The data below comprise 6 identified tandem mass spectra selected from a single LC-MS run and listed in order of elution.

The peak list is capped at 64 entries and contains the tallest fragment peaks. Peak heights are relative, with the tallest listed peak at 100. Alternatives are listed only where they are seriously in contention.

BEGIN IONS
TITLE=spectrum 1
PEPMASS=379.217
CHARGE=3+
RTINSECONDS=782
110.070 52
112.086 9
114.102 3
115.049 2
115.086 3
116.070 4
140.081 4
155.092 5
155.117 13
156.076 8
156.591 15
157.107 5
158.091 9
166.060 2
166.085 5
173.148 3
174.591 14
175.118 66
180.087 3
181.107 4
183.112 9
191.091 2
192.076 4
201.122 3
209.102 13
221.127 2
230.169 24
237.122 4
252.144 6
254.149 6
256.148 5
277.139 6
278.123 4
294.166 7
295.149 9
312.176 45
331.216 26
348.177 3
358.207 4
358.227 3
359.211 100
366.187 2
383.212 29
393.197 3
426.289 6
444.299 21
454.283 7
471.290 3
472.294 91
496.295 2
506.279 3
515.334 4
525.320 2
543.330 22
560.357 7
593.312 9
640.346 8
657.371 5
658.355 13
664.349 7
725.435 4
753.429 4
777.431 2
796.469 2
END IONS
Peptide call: [TMT6plex]-ELAD[Dehydrated]IAHR (confidence 0.85) or another sequence or form (confidence 0.15)
Share of listed intensity explained: 78%; Precursor neutral mass: 1134.629 Da; Order taken from the database: none
Fragment assignments: Imm-H 110.070, Imm-R-NH3 112.086, y2++ 156.591, y1-H2O 157.107, y1-NH3 158.091, y1 175.118, int(AH-CO) 181.107, int(AH) 209.102, whole tag 230.169, y2-H2O 294.166, y2-NH3 295.149, y2 312.176, a1 331.216, b1 359.211, y3-NH3 366.187, y3 383.212, a2 444.299, b2-H2O 454.283, b2 472.294, y4 496.295, a3 515.334, b3-H2O 525.320, b3 543.330, y5 593.312, b4 640.346, y6 664.349, a5 725.435, b5 753.429, y7 777.431

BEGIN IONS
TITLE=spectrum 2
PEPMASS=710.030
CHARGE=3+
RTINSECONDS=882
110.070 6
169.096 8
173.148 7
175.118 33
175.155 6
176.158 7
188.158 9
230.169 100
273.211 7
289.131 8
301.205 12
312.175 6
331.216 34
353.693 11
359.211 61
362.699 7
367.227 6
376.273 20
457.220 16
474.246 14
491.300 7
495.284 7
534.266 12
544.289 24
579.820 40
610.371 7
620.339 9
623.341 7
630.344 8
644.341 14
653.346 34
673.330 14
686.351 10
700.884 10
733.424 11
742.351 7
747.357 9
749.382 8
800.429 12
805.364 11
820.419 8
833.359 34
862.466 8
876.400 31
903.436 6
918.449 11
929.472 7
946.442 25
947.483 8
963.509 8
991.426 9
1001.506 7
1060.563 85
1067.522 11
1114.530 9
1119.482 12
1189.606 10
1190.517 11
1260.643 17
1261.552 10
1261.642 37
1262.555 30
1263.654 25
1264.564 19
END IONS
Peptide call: [TMT6plex]-HQQTLDDLQAEEDK[TMT6plex] (confidence 0.90)
Share of listed intensity explained: 21%; Precursor neutral mass: 2127.068 Da; Order taken from the database: L5-D7, L8-Q9
Fragment assignments: Imm-H 110.070, whole tag 230.169, b3++ 312.175, b4-H2O++ 353.693, b4++ 362.699, b1 367.227, y1 376.273, y2 491.300, b2 495.284, b7++ 534.266, y3 620.339, b3 623.341, y4 749.382, y5 820.419, b7 1067.522

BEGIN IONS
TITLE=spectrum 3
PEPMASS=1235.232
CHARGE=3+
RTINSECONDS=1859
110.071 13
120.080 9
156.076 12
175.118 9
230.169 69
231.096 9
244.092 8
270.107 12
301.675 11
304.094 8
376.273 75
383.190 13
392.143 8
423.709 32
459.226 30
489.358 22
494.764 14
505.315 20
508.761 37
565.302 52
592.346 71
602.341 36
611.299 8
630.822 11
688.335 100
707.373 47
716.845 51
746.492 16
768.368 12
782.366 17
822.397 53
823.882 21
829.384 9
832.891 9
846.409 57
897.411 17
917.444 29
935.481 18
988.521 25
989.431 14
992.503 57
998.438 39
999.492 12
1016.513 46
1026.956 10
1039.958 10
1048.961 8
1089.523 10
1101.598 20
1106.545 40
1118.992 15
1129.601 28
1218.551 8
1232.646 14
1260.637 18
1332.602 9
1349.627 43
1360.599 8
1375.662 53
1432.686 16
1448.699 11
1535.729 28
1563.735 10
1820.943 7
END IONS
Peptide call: [TMT6plex]-RTDEDAVLMDGMTESDTASVNENGLDDSEK[TMT6plex] via the M+1 peak (confidence 0.90)
Share of listed intensity explained: 90%; Precursor neutral mass: 3702.674 Da (M+1 peak); Order taken from the database: R1-D3, E4-D5, S15-D16, N21-E22
Fragment assignments: whole tag 230.169, int(TE) 231.096, int(NE) 244.092, b3++ 301.675, int(MDG) 304.094, y1 376.273, b5++ 423.709, b6++ 459.226, y2 505.315, b7++ 508.761, b8++ 565.302, y3 592.346, b3 602.341, b9++ 630.822, b10++ 688.335, y4 707.373, b11++ 716.845, y12++ 768.368, b12++ 782.366, y5 822.397, b13-H2O++ 823.882, b5-NH3 829.384, b13++ 832.891, b5 846.409, b14++ 897.411, b6 917.444, y6 935.481, a7 988.521, b16-H2O++ 989.431, y7 992.503, b16++ 998.438, b7-NH3 999.492, b7 1016.513, b17-H2O++ 1039.958, b17++ 1048.961, y8-NH3 1089.523, a8 1101.598, y8 1106.545, b19-H2O++ 1118.992, b8 1129.601, y9-NH3 1218.551, a9 1232.646, b9 1260.637, y10-NH3 1332.602, y10 1349.627, b10 1375.662, b11 1432.686, y11 1448.699, y12 1535.729, b12 1563.735

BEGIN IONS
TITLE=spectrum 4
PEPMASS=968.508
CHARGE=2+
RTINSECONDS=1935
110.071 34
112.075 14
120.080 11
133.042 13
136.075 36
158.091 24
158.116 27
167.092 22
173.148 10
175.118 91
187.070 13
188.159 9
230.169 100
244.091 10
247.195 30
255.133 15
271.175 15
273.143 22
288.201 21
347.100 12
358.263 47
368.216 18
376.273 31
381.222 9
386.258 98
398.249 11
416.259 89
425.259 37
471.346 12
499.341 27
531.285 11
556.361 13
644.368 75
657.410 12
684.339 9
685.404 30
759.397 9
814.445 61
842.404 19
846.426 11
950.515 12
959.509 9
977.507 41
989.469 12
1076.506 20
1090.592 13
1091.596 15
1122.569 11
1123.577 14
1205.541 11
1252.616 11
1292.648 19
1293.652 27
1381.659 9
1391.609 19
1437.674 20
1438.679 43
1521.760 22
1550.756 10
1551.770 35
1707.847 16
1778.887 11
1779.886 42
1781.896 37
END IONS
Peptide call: [TMT6plex]-RIGEEYISDLDQLR (confidence 0.90)
Share of listed intensity explained: 38%; Precursor neutral mass: 1935.001 Da; Order taken from the database: G3-E5
Fragment assignments: Imm-Y 136.075, y1-NH3 158.091, y1 175.118, whole tag 230.169, y2-NH3 271.175, y2 288.201, y3-H2O 398.249, y3 416.259, y4 531.285, y5 644.368, y6 759.397, y7 846.426, y8 959.509, b7 1090.592, b7 isotope 1091.596, y9 1122.569, y9 isotope 1123.577, b9 1292.648, b9 isotope 1293.652, y12 1437.674, y13 1550.756

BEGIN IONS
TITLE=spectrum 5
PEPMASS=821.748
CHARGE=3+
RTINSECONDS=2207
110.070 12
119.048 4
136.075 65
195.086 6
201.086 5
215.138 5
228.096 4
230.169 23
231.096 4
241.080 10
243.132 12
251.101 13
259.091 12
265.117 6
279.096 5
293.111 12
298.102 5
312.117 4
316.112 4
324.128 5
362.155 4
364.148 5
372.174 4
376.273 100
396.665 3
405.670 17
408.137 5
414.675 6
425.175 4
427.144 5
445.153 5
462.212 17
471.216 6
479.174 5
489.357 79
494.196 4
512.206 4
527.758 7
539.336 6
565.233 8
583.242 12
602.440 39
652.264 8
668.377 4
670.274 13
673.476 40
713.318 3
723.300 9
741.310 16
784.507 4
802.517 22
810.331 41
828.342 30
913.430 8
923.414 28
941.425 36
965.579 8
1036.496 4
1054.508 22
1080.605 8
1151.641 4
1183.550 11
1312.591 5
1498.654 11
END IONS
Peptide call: HGETSASASLLEEADYEALIK[TMT6plex] (confidence 0.99)
Share of listed intensity explained: 97%; Precursor neutral mass: 2462.222 Da; Order taken from the database: H1-G2
Fragment assignments: Imm-H 110.070, Imm-Y 136.075, b2 195.086, int(EA) 201.086, int(LE-CO) 215.138, whole tag 230.169, int(ET) 231.096, int(EE-H2O) 241.080, int(LE) 243.132, int(DY-CO) 251.101, int(EE) 259.091, int(YE-CO) 265.117, int(DY) 279.096, int(YE) 293.111, int(EAD-H2O) 298.102, int(EAD) 316.112, b3 324.128, b8-H2O++ 362.155, int(YEA) 364.148, int(LEE) 372.174, y1 376.273, b9-H2O++ 405.670, int(DYE) 408.137, b9++ 414.675, b4 425.175, int(EEAD) 445.153, b10-H2O++ 462.212, b10++ 471.216, int(EADY) 479.174, y2 489.357, b5-H2O 494.196, b5 512.206, b11++ 527.758, b6-H2O 565.233, b6 583.242, y3 602.440, b7-H2O 652.264, b7 670.274, y4 673.476, a8 713.318, b8-H2O 723.300, b8 741.310, y5-H2O 784.507, y5 802.517, b9-H2O 810.331, b9 828.342, a10 913.430, b10-H2O 923.414, b10 941.425, y6 965.579, b11-H2O 1036.496, b11 1054.508, y7 1080.605, y8 1151.641, b12 1183.550, b13 1312.591, b15 1498.654

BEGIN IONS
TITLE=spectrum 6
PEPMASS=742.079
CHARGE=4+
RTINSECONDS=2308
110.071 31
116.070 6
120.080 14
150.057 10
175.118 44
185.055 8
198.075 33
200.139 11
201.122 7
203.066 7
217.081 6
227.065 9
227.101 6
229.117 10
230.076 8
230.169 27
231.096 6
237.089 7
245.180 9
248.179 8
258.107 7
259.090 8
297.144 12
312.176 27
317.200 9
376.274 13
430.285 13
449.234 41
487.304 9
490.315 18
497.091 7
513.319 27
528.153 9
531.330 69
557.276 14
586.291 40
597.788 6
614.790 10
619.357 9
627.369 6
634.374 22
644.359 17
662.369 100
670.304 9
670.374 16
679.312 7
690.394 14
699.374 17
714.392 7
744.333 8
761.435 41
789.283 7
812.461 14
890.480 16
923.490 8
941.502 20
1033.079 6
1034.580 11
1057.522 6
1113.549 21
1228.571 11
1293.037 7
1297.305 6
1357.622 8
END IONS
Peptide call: [TMT6plex]-SLTMVEDNDDEEEDGDELLHHHR via the M+1 peak (confidence 0.98)
Share of listed intensity explained: 69%; Precursor neutral mass: 2964.287 Da (M+1 peak); Order taken from the database: D7-E12, G15-D16
Fragment assignments: Imm-H 110.071, y1 175.118, int(VE-CO) 201.122, int(VE) 229.117, int(DN) 230.076, whole tag 230.169, int(EE-CO) 231.096, int(EE) 259.090, y2 312.176, b1 317.200, b2 430.285, y3 449.234, b3-H2O 513.319, b3 531.330, y9++ 557.276, y4 586.291, y10++ 614.790, a4 634.374, b4-H2O 644.359, b4 662.369, y11-H2O++ 670.304, y11++ 679.312, y5 699.374, b5 761.435, y6 812.461, b6 890.480, y7-H2O 923.490, y7 941.502, y9 1113.549, y10 1228.571, y11 1357.622

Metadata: Digestion was done with trypsin. Fragmentation = HCD.